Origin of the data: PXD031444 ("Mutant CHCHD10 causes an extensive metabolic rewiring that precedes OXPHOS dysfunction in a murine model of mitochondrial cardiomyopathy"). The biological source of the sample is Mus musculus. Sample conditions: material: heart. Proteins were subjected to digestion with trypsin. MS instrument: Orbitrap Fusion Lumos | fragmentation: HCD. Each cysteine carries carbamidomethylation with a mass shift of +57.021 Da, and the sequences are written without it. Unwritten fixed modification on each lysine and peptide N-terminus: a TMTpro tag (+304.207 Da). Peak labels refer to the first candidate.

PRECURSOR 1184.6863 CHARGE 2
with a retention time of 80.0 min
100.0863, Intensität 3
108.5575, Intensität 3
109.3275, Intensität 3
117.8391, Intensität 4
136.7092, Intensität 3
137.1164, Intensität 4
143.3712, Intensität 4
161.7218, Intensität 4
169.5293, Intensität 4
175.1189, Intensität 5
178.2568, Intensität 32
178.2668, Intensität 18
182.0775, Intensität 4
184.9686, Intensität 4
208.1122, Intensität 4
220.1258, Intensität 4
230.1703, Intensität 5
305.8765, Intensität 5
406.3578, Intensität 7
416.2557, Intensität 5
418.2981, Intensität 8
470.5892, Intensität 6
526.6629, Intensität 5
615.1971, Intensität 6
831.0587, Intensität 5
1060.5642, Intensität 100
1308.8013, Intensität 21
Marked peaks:
| m/z | ion |
|---|---|
| 175.1189 | y1 +R |
| 1060.5642 | y10 |
| 418.2981 | b1 +L |
| 1308.8013 | b6 |
Ranked matches:
  LEIKTDPSIMGGMIVR (0.60)
Observed mass: 2367.358 Da